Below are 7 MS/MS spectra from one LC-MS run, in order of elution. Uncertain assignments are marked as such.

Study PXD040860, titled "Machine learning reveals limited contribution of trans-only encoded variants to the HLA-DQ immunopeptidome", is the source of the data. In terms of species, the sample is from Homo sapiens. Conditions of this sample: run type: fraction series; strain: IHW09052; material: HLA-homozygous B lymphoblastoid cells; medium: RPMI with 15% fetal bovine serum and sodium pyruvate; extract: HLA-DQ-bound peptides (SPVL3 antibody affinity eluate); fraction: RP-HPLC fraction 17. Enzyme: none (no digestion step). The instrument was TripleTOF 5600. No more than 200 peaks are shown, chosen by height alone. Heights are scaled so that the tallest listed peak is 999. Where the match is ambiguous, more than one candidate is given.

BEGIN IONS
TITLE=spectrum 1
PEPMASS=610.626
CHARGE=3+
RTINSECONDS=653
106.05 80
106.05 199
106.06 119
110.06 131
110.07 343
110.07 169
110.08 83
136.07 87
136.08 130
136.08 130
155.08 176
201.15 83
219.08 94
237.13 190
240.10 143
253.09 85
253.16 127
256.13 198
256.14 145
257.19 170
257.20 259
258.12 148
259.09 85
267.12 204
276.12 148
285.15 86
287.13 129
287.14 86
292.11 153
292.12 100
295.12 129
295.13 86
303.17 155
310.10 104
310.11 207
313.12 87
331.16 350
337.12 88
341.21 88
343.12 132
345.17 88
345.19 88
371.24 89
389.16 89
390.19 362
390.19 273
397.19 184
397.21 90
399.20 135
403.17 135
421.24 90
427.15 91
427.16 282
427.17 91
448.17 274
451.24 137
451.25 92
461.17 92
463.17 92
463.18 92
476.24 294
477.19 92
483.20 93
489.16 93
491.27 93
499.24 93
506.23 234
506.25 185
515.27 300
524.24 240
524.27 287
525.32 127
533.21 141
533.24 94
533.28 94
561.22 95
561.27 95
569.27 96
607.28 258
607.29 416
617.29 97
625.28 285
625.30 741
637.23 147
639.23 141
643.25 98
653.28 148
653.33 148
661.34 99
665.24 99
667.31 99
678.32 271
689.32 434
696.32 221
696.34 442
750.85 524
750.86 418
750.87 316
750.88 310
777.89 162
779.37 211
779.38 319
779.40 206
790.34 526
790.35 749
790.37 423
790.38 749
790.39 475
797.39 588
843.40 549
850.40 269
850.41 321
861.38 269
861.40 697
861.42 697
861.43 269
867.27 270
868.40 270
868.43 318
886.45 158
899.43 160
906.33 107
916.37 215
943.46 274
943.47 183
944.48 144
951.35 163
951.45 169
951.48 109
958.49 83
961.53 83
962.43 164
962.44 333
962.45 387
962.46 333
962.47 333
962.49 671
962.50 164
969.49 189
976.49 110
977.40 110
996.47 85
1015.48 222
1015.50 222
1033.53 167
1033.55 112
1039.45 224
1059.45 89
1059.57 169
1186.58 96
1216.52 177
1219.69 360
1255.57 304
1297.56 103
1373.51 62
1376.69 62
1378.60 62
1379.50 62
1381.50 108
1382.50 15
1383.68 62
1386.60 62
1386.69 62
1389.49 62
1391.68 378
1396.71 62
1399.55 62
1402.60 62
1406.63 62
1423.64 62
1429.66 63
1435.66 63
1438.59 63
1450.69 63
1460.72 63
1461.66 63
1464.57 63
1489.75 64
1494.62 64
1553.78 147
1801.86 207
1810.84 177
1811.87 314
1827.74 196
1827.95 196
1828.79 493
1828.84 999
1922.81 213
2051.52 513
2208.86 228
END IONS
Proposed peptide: HGDTLTATATATARADQE (99%)
Matched intensity: 24%
Annotated peaks:
* 276.12 = y2
* 689.32 = y6
* 345.17 = y6^2
* 790.37 = y7
* 861.40 = y8
* 962.45 = y9
* 1033.53 = y10
* 310.11 = b3
* 524.24 = b5
* 625.30 = b6
* 696.34 = b7
* 797.39 = b8
* 399.20 = b8^2
* 868.43 = b9
* 969.49 = b10
* 777.89 = b16^2
* 258.12 = y2-H2O
* 259.09 = y2-NH3
* 843.40 = y8-H2O
* 1015.48 = y10-H2O
* 292.11 = b3-H2O
* 506.23 = b5-H2O
* 607.28 = b6-H2O
* 678.32 = b7-H2O
* 779.37 = b8-H2O
* 390.19 = b8-H2O^2
* 850.40 = b9-H2O
* 951.45 = b10-H2O
* 476.24 = b10-H2O^2
* 110.07 = imm. H

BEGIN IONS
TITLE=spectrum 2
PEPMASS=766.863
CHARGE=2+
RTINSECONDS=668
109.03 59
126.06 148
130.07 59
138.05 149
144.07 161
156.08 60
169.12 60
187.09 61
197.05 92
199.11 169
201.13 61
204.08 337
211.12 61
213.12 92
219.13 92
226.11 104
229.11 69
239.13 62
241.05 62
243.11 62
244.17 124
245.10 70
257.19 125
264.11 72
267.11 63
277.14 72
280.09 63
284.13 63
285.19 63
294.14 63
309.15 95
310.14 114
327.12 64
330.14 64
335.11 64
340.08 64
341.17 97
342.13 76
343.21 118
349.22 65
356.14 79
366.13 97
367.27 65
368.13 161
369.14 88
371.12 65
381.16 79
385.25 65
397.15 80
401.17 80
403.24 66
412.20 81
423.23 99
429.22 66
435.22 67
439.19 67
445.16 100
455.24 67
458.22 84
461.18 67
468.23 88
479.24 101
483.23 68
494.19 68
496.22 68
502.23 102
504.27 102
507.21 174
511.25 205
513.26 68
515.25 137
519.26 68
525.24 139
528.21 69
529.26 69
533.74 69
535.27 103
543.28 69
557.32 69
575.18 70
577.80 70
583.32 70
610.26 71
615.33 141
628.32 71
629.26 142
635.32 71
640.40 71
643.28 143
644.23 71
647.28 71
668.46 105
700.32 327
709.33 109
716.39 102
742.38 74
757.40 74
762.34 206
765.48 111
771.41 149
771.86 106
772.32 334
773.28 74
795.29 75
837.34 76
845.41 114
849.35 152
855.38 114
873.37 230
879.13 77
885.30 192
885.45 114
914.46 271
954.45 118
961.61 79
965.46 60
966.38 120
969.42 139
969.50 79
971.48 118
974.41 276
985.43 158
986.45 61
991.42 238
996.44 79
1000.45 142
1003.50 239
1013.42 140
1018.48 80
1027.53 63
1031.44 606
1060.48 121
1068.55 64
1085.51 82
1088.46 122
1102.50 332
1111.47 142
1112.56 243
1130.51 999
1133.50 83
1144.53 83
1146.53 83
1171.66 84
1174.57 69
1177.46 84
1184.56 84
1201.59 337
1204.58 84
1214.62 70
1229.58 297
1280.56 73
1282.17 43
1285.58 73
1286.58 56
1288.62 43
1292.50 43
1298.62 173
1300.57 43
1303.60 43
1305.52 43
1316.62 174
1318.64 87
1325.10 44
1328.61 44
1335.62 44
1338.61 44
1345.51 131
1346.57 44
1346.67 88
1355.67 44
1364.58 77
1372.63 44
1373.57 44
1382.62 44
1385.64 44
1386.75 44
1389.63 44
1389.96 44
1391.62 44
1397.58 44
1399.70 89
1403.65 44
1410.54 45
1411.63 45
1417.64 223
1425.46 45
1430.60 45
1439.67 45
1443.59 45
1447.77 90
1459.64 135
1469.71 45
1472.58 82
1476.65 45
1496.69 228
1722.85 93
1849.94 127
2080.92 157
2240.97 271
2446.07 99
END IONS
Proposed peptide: RNDQEETTGVVSTP (98%)
Matched intensity: 25%
Annotated peaks:
* 643.28 = b5
* 772.32 = b6
* 873.37 = b7
* 974.41 = b8
* 1031.44 = b9
* 1130.51 = b10
* 1229.58 = b11
* 1316.62 = b12
* 1417.64 = b13
* 709.33 = b13^2
* 199.11 = y2-H2O
* 369.14 = b3-NH3
* 496.22 = b4-H2O
* 1013.42 = b9-H2O
* 507.21 = b9-H2O^2
* 1298.62 = b12-H2O
* 700.32 = b13-H2O^2
* 1102.50 = a10
* 1201.59 = a11
* 1288.62 = a12
* 461.18 = EETT internal

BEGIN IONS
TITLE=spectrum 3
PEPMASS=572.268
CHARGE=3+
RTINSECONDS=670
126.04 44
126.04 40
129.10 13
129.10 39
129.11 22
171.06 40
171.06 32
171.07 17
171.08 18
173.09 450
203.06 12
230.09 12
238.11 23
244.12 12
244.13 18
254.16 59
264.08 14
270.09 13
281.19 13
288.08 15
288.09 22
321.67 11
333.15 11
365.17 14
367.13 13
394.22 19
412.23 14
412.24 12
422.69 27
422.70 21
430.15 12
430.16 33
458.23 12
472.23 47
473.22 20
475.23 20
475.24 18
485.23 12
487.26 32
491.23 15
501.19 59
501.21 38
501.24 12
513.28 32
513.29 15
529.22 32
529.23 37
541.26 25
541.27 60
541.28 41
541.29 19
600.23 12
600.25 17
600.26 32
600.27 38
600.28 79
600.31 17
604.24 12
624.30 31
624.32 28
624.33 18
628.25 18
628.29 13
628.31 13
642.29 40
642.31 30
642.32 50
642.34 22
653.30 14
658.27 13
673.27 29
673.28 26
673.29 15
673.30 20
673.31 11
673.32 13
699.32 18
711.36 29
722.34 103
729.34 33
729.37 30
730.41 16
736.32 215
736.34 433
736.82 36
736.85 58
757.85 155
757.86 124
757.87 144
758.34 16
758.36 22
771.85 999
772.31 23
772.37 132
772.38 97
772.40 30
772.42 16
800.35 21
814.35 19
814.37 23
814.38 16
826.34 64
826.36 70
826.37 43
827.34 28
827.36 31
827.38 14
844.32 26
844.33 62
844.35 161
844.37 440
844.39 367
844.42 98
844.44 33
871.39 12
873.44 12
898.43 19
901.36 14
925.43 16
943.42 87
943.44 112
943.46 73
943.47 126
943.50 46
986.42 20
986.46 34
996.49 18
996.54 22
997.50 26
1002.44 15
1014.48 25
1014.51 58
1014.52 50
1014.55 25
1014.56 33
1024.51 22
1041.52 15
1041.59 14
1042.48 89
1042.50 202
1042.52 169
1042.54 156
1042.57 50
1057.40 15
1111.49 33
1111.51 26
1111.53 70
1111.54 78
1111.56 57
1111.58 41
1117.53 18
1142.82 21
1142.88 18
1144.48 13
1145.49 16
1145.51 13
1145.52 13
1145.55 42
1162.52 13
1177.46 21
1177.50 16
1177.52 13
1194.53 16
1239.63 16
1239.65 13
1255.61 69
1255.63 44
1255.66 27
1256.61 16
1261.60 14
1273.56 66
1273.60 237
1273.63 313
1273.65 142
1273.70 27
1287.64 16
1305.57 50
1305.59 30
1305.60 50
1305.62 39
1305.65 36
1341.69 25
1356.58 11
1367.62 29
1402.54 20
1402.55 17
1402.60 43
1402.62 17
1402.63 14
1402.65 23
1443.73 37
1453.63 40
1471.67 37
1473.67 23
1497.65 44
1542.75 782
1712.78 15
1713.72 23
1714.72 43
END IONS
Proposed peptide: ATAASATASGPGSGSAPEAGP (90%)
Matched intensity: 8%
Annotated peaks:
* 541.26 = y6
* 628.29 = y7
* 772.37 = y9
* 491.23 = y18^3
* 173.09 = b2
* 244.13 = b3
* 473.22 = b6
* 943.44 = b12
* 1471.67 = b18
* 925.43 = b12-H2O
* 1453.63 = b18-H2O

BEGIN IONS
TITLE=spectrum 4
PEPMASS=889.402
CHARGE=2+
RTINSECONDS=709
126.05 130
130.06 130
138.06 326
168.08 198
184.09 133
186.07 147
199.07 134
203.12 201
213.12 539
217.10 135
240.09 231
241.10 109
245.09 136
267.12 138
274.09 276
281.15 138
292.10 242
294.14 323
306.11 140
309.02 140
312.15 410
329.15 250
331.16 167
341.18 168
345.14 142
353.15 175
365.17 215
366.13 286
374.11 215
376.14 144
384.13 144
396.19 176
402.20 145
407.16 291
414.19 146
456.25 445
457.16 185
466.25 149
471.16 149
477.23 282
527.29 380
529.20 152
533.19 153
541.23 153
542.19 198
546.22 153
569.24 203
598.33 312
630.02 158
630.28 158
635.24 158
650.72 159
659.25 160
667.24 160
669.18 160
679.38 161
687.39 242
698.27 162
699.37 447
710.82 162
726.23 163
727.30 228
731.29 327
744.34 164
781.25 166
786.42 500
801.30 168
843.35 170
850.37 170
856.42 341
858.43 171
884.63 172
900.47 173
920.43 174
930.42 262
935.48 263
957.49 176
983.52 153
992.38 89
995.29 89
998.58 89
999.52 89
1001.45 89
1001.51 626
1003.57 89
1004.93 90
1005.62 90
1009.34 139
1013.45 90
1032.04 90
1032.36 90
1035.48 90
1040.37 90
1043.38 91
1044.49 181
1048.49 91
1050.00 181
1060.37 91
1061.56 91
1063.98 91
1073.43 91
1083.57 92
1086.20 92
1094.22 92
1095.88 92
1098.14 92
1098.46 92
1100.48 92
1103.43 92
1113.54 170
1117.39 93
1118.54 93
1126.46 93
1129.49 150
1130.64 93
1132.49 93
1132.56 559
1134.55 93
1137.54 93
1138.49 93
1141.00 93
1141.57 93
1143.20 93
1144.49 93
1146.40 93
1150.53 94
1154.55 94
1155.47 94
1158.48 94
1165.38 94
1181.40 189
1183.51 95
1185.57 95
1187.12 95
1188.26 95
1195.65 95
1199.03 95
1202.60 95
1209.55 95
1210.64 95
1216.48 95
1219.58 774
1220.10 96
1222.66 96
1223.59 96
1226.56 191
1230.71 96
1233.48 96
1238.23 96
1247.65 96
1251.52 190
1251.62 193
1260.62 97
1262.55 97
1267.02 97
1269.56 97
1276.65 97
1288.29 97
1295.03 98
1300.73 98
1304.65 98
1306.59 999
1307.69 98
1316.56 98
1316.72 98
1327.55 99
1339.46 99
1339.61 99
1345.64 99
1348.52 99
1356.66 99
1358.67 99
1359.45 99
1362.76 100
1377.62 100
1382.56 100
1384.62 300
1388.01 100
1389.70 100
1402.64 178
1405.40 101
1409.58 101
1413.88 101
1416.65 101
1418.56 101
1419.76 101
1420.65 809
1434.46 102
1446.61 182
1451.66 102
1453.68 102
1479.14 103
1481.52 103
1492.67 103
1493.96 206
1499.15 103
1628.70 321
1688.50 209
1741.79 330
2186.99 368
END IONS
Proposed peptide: EDINSSMTNSTAASRPP (99%)
Matched intensity: 25%
Annotated peaks:
* 213.12 = y2
* 456.25 = y4
* 527.29 = y5
* 598.33 = y6
* 699.37 = y7
* 786.42 = y8
* 900.47 = y9
* 1001.51 = y10
* 1132.56 = y11
* 1219.58 = y12
* 1306.59 = y13
* 1420.65 = y14
* 710.82 = y14^2
* 992.38 = b9
* 1251.52 = b12
* 1409.58 = b14
* 983.52 = y10-H2O
* 1402.64 = y14-H2O
* 541.23 = b5-H2O
* 1233.48 = b12-H2O
* 306.11 = SSM internal
* 331.16 = STAA internal
* 402.20 = INSS internal
* 407.16 = SSMT internal

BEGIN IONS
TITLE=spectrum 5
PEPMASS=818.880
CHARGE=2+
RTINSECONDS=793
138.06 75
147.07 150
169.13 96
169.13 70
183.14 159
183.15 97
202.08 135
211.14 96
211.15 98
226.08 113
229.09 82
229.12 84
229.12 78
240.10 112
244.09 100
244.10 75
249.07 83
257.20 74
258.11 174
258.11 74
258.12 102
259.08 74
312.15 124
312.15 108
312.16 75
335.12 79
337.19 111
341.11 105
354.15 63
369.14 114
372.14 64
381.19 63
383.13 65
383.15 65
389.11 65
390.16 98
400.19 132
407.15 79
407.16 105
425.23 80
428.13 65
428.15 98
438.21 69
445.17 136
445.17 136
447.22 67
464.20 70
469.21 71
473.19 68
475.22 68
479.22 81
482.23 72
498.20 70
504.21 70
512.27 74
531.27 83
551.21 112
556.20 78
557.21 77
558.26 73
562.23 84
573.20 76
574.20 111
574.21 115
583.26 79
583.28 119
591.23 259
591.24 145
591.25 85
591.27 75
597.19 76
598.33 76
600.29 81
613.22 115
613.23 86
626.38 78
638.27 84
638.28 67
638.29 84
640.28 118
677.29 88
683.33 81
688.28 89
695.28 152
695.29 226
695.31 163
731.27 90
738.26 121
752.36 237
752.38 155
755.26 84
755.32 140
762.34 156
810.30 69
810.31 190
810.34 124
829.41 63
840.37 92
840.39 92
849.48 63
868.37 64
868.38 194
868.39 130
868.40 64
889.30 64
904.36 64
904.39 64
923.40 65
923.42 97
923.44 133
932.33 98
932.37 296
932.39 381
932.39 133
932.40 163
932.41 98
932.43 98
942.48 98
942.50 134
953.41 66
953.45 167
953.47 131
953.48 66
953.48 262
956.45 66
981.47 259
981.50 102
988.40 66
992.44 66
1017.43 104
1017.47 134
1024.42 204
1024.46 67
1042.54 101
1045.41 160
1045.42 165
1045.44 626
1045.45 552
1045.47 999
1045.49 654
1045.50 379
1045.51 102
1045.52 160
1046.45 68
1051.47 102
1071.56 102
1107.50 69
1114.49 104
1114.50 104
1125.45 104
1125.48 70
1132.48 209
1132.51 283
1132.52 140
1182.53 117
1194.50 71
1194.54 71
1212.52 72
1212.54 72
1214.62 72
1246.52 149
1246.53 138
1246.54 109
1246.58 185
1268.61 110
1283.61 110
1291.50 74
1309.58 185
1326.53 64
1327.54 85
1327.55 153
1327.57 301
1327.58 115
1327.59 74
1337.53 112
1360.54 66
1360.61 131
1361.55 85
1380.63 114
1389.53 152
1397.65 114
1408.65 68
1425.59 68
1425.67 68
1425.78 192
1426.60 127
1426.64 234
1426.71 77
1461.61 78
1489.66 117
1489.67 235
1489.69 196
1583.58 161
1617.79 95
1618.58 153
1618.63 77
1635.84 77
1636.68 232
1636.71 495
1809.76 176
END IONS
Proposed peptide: LPVDSTTLDGSKSSDD (90%)
Matched intensity: 13%
Annotated peaks:
* 249.07 = y2
* 551.21 = y5
* 638.27 = y6
* 695.29 = y7
* 810.31 = y8
* 923.40 = y9
* 1024.42 = y10
* 1125.48 = y11
* 1212.52 = y12
* 1327.55 = y13
* 1426.60 = y14
* 762.34 = y15^2
* 211.15 = b2
* 425.23 = b4
* 512.27 = b5
* 942.48 = b9
* 1214.62 = b12
* 752.36 = b15^2
* 677.29 = y7-H2O
* 504.21 = y10-NH3^2
* 1107.50 = y11-H2O
* 1194.50 = y12-H2O
* 1309.58 = y13-H2O
* 1408.65 = y14-H2O
* 981.50 = b10-H2O
* 1283.61 = b13-H2O
* 183.14 = a2
* 810.34 = p-NH3^2

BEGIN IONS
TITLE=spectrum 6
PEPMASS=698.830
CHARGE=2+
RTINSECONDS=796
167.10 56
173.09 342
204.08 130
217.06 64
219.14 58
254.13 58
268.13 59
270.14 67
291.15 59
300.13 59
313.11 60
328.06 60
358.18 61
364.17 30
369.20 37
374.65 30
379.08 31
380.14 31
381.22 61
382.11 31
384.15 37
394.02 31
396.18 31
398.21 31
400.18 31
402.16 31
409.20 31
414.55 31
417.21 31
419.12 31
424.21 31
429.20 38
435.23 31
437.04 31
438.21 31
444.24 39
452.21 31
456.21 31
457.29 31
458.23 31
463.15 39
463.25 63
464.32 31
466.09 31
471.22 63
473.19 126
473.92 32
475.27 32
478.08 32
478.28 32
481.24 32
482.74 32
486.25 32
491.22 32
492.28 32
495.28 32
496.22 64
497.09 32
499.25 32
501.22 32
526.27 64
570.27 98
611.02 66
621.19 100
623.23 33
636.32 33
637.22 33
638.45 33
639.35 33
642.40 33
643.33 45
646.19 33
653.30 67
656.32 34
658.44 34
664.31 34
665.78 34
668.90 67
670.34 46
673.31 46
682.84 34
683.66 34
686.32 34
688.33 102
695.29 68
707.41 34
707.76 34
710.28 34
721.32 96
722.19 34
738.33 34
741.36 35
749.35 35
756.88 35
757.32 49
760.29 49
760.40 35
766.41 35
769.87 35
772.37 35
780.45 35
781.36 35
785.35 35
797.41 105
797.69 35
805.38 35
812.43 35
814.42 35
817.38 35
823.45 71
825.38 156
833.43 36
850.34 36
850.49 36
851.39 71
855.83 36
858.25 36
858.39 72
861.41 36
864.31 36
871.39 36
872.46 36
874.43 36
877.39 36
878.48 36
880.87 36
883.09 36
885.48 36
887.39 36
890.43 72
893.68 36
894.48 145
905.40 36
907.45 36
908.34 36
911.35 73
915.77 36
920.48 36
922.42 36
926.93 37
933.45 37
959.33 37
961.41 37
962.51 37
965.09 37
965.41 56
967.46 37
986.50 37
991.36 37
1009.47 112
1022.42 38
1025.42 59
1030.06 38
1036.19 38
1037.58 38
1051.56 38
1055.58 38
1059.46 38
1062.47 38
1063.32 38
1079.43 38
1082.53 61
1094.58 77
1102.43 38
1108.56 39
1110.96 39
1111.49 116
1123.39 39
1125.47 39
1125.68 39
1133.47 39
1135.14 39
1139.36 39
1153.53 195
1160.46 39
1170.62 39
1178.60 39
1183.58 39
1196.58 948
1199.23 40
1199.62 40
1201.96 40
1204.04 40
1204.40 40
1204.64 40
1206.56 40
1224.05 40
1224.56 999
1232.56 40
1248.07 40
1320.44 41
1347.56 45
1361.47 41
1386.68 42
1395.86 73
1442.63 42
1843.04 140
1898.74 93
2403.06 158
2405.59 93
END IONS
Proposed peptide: unknown

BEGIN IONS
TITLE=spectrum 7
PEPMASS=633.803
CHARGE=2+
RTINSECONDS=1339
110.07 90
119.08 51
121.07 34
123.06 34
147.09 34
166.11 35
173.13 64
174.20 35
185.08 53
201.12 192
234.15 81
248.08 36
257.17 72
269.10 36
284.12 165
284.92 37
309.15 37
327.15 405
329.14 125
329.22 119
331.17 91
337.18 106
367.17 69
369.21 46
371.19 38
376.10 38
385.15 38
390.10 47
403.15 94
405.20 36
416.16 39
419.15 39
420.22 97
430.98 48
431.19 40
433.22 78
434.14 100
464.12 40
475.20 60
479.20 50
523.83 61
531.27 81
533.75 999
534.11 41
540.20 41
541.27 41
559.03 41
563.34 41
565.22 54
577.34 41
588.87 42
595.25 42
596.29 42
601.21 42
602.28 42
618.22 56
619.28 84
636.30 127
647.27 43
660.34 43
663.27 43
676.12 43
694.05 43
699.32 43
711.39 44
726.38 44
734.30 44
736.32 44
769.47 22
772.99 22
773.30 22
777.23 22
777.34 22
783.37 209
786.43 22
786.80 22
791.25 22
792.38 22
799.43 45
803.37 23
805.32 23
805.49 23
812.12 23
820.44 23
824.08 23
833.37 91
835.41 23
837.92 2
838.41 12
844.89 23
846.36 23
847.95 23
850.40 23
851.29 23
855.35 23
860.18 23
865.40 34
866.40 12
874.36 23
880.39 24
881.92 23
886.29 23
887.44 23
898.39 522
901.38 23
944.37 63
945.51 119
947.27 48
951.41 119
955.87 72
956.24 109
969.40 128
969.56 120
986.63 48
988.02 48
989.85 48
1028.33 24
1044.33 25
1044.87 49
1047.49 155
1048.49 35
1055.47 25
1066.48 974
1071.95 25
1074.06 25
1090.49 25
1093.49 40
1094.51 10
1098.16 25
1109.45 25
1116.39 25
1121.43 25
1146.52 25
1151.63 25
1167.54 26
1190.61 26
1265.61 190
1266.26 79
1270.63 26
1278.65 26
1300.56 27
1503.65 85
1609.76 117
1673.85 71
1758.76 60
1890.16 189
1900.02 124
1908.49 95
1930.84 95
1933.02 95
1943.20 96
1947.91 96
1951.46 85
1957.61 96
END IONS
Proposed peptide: unassigned